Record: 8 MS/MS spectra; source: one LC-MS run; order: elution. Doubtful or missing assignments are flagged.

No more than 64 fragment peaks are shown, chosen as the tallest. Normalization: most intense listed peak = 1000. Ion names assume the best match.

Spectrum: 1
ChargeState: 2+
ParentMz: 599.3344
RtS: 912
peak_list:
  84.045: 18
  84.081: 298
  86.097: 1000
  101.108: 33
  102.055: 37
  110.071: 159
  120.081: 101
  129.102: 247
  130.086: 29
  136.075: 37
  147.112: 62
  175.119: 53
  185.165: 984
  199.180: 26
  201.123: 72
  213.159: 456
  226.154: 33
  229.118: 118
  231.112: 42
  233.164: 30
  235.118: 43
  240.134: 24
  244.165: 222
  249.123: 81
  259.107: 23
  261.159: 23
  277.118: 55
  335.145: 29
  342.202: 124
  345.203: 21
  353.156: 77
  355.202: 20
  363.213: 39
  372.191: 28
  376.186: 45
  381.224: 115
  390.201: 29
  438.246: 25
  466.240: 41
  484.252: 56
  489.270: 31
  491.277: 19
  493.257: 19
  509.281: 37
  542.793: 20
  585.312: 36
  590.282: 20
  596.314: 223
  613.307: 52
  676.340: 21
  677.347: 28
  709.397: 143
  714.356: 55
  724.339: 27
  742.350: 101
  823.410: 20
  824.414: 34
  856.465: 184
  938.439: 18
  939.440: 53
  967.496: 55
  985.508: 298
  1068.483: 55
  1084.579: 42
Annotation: none
Interpretation: no peptide assigned

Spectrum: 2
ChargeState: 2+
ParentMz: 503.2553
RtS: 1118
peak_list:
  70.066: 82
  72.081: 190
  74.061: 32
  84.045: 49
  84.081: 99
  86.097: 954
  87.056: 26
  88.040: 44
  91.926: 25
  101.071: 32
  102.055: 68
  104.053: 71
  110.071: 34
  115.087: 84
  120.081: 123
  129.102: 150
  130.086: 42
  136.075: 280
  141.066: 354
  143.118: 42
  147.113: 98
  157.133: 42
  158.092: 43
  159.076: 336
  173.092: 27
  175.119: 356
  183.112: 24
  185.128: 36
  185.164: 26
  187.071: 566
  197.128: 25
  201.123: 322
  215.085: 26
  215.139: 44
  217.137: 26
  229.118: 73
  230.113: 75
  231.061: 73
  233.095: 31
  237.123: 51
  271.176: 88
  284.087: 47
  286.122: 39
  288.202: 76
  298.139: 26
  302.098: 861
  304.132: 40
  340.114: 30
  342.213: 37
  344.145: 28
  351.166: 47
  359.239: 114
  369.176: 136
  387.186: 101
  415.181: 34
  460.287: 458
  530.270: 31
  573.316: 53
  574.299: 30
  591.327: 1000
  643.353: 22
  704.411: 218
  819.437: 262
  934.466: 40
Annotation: none
Interpretation: no reliable match

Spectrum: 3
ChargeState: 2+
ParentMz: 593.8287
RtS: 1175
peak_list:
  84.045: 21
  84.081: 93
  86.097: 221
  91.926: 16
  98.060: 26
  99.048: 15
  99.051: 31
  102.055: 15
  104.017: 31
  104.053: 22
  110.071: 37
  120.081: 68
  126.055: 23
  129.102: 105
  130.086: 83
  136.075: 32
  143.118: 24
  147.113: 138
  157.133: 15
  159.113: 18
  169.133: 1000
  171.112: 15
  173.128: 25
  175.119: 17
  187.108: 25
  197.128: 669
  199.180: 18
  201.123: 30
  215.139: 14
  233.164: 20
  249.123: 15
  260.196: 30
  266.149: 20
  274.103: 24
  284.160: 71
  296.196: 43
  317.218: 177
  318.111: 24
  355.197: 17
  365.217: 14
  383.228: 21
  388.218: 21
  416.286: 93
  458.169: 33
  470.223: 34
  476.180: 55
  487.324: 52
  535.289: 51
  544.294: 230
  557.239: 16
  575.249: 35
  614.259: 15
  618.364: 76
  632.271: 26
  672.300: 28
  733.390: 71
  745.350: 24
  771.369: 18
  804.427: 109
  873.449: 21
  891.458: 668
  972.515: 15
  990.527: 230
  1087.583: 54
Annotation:
147.11 → y1+
260.20 → y2+
317.22 → y3+
416.29 → y4+
487.32 → y5+
618.36 → y6+
733.39 → y7+
804.43 → y8+
891.46 → y9+
990.53 → y10+
1087.58 → y11+
544.29 → y11++
197.13 → b2+
296.20 → b3+
383.23 → b4+
771.37 → b8+
129.10 → y1-H2O+
130.09 → y1-NH3+
873.45 → y9-H2O+
972.52 → y10-H2O+
535.29 → y11-H2O++
365.22 → b4-H2O+
169.13 → a2+
143.12 → internal AV-CO
159.11 → internal VS-CO
171.11 → internal AV
187.11 → internal VS
266.15 → internal PVS-H2O
274.10 → internal SAD
284.16 → internal PVS
318.11 → internal ADM
355.20 → internal PVSA
470.22 → internal PVSAD
84.08 → Imm-K-NH3
86.10 → Imm-L/I
104.05 → Imm-M
Interpretation: VPVSADMAVGLK
Confidence in the match: fair, 75%
Lower-ranked matches: another sequence or form, speculative, 25%

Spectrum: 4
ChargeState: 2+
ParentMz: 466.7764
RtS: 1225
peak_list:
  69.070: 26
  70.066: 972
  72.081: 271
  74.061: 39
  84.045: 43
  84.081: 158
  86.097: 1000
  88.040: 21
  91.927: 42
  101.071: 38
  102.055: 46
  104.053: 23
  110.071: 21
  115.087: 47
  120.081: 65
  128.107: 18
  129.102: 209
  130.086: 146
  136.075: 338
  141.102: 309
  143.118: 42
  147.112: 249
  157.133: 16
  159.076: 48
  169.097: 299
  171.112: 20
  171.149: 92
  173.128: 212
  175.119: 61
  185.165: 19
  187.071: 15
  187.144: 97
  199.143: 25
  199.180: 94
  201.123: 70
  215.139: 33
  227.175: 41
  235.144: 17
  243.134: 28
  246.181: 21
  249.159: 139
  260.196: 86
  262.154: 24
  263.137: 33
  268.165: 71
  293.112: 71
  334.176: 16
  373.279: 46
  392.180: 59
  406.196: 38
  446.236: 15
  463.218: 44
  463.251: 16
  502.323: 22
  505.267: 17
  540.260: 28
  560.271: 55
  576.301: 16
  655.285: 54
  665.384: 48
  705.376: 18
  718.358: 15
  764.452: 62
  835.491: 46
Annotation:
147.11 → y1+
260.20 → y2+
373.28 → y3+
502.32 → y4+
665.38 → y5+
764.45 → y6+
835.49 → y7+
169.10 → b2+
268.17 → b3+
560.27 → b5+
129.10 → y1-H2O+
130.09 → y1-NH3+
141.10 → a2+
143.12 → internal AV-CO
171.11 → internal AV
199.18 → internal IL-CO
215.14 → internal EI-CO
227.18 → internal IL
235.14 → internal VY-CO
243.13 → internal EI
263.14 → internal VY
293.11 → internal YE
334.18 → internal AVY
392.18 → internal VYE
406.20 → internal YEI
463.22 → internal AVYE
505.27 → internal VYEI
70.07 → Imm-P
72.08 → Imm-V
84.05 → Imm-E-H2O
84.08 → Imm-K-NH3
86.10 → Imm-L/I
102.06 → Imm-E
136.08 → Imm-Y
Interpretation: PAVYEILK
Confidence in the match: firm, 99%
Matched intensity: 79% | Bond coverage: 7 of 7 | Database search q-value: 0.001 | Protein: Glutamate dehydrogenase (SAMN05660923_00117, A0A1H2QD09) | Protein's organism: Tepidimicrobium xylanilyticum | Termini: one end was not made by the enzyme

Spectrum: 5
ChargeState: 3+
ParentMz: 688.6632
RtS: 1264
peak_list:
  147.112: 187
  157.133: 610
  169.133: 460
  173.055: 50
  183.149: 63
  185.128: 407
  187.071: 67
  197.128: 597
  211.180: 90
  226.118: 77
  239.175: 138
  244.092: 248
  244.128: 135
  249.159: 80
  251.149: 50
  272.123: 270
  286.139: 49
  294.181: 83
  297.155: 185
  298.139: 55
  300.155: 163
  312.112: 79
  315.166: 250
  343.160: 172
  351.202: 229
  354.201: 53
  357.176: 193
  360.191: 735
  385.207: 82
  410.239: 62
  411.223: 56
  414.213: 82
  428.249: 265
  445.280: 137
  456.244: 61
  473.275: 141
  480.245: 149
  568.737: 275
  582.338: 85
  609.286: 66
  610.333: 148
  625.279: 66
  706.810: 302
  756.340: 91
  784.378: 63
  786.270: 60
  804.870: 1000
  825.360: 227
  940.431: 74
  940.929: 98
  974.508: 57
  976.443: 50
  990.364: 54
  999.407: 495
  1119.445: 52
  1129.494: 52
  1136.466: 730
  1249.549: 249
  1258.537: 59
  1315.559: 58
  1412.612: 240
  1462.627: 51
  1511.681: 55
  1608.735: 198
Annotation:
147.11 → y1+
294.18 → y2+
351.20 → y3+
480.25 → y4+
609.29 → y5+
825.36 → y7+
999.41 → y8+
1136.47 → y9+
568.74 → y9++
1249.55 → y10+
625.28 → y10++
1412.61 → y11+
706.81 → y11++
1511.68 → y12+
756.34 → y12++
1608.74 → y13+
804.87 → y13++
940.43 → y16++
185.13 → b2+
300.16 → b3+
357.18 → b4+
456.24 → b5+
1119.45 → y9-NH3+
157.13 → a2+
428.25 → a5+
169.13 → internal VP-CO
173.06 → internal DG
187.07 → internal AD
197.13 → internal VP
244.09 → internal ADG
251.15 → internal IH
272.12 → internal DGV
312.11 → internal HC[+71.0371]
343.16 → internal ADGV
360.19 → internal PVY
414.21 → internal YIH
473.28 → internal PVYI
610.33 → internal PVYIH
784.38 → internal PVYIHC[+71.0371]
940.93 → y16++ isotope
Interpretation: LADGVPVYIHC[+71.0371]SEEEGFK
Confidence in the match: good, 90%
Matched intensity: 83% | Bond coverage: 15 of 17 | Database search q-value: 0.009 | Protein: Aminotransferase (Cthe_0755, A3DDG1) | Protein's organism: Acetivibrio thermocellus

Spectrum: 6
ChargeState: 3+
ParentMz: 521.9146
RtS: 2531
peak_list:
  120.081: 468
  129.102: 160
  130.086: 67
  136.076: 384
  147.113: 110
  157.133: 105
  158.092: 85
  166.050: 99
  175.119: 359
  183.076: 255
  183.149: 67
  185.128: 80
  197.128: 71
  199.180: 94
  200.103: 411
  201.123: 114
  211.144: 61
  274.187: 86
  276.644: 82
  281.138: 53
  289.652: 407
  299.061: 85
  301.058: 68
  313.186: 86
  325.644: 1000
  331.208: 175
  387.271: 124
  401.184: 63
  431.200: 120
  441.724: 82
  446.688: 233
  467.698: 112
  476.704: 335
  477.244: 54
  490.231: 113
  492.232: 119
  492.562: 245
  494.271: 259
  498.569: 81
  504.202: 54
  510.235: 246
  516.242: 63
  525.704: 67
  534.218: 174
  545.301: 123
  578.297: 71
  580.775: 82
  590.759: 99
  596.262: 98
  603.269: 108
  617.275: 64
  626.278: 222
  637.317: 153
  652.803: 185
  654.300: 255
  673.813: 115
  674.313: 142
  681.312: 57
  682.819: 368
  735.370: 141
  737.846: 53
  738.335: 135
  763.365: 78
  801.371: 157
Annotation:
175.12 → y1+
274.19 → y2+
331.21 → y3+
494.27 → y4+
654.30 → y5+
801.37 → y6+
534.22 → y8++
590.76 → y9++
626.28 → y10++
682.82 → y11++
200.10 → b2+
313.19 → b3+
763.37 → b7+
158.09 → y1-NH3+
477.24 → y4-NH3+
525.70 → y8-NH3++
617.28 → y10-H2O++
673.81 → y11-H2O++
674.31 → y11-NH3++
737.85 → y12-H2O++
738.34 → y12-NH3++
183.08 → b2-NH3+
735.37 → a7+
516.24 → precursor-NH3+++
157.13 → internal LA-CO
185.13 → internal LA
120.08 → Imm-F
136.08 → Imm-Y
Interpretation: AQLALDIFC[+57.0215]YGVR, carrying a calcium ion in place of two protons (+37.947 Da) at an undetermined site
Confidence in the match: good, 90%
Protein: Acetate kinase (ackA, O52594) | Protein's organism: Acetivibrio thermocellus

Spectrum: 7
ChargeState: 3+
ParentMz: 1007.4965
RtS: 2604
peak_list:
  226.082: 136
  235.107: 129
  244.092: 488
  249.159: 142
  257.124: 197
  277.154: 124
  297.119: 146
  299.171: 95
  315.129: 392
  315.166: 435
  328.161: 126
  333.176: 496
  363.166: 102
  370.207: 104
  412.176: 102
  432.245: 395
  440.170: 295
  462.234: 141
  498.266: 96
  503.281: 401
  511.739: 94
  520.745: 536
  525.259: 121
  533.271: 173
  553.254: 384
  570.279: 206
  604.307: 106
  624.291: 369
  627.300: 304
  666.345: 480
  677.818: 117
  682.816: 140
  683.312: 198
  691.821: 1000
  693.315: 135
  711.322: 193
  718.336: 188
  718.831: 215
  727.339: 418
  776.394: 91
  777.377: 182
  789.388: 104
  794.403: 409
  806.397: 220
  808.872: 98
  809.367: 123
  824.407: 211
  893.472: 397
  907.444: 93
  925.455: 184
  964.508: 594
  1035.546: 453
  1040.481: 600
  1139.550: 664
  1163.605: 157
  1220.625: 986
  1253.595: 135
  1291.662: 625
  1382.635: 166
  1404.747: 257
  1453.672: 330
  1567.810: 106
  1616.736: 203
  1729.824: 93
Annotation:
333.18 → y3+
432.25 → y4+
503.28 → y5+
666.35 → y6+
794.40 → y7+
893.47 → y8+
964.51 → y9+
1035.55 → y10+
1163.61 → y11+
1220.63 → y12+
1291.66 → y13+
1404.75 → y14+
1567.81 → y15+
553.25 → b5+
624.29 → b6+
711.32 → b7+
824.41 → b8+
925.46 → b9+
1040.48 → b10+
520.75 → b10++
1139.55 → b11+
570.28 → b11++
1253.60 → b12+
627.30 → b12++
1382.64 → b13+
691.82 → b13++
1453.67 → b14+
727.34 → b14++
1616.74 → b15+
808.87 → b15++
1729.82 → b16+
315.17 → y3-H2O+
776.39 → y7-H2O+
777.38 → y7-NH3+
693.32 → b7-H2O+
806.40 → b8-H2O+
907.44 → b9-H2O+
511.74 → b10-H2O++
682.82 → b13-H2O++
683.31 → b13-NH3++
718.34 → b14-H2O++
718.83 → b14-NH3++
525.26 → a5+
226.08 → internal NE-H2O
235.11 → internal AY
244.09 → internal NE
249.16 → internal YL-CO
257.12 → internal AGQ
277.15 → internal YL
297.12 → internal NEA-H2O
299.17 → internal AVQ
315.13 → internal NEA
328.16 → internal AGQA
363.17 → internal QYA
370.21 → internal LAGQ
462.23 → internal AVQY
809.37 → b15++ isotope
Interpretation: C[+71.0371]AAHVASLTDVNEAYLAGQAAVQYAVEGK
Confidence in the match: fair, 70%
Lower-ranked matches: another sequence or form, speculative, 30%

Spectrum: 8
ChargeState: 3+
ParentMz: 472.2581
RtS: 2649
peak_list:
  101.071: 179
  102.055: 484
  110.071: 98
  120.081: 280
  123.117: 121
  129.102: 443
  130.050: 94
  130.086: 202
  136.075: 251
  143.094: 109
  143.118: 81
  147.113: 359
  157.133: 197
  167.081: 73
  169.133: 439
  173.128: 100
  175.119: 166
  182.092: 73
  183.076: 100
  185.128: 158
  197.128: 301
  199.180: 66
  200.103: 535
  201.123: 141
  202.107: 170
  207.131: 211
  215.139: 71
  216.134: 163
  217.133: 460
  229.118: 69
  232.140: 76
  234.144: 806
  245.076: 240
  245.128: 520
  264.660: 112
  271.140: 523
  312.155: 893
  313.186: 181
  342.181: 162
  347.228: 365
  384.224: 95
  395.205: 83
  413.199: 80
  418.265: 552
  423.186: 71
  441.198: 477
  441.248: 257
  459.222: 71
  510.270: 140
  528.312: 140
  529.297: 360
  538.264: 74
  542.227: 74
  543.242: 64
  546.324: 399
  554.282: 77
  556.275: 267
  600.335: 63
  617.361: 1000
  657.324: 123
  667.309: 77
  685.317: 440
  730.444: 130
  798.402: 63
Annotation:
147.11 → y1+
234.14 → y2+
347.23 → y3+
418.27 → y4+
546.32 → y5+
617.36 → y6+
730.44 → y7+
245.13 → b2+
342.18 → b3+
441.25 → b4+
556.28 → b5+
685.32 → b6+
798.40 → b7+
129.10 → y1-H2O+
130.09 → y1-NH3+
216.13 → y2-H2O+
201.12 → y4-NH3++
528.31 → y5-H2O+
529.30 → y5-NH3+
264.66 → y5-H2O++
600.34 → y6-NH3+
538.26 → b5-H2O+
667.31 → b6-H2O+
217.13 → a2+
657.32 → a6+
157.13 → internal LA-CO
169.13 → internal PV-CO
185.13 → internal LA
197.13 → internal PV
200.10 → internal AQ
245.08 → internal DE
271.14 → internal AQA
312.16 → internal PVD
313.19 → internal LAQ
384.22 → internal LAQA
441.20 → internal PVDE
459.22 → internal FPVD
554.28 → internal PVDEL
101.07 → Imm-Q
102.06 → Imm-E
120.08 → Imm-F
Interpretation: PFPVDELAQALSK
Confidence in the match: firm, 99%
Matched intensity: 84% | Bond coverage: 11 of 12 | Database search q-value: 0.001 | Protein: Pyruvate flavodoxin/ferredoxin oxidoreductase domain protein (Cthe_2392, A3DI15) | Protein's organism: Acetivibrio thermocellus

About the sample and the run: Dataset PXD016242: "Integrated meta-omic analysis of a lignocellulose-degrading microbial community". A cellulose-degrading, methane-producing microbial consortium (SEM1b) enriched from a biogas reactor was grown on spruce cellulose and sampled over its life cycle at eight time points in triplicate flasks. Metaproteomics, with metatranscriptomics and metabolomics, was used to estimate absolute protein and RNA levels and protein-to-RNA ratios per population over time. Sample conditions: organism: SEM1b microbial consortium (Ruminiclostridium thermocellum, Coprothermobacter proteolyticus, Methanothermobacter thermautotrophicus and others); material: cells from culture; medium: spruce cellulose medium; time: 18 h. Cleavage enzyme: trypsin. Data were collected with HCD fragmentation on Q Exactive.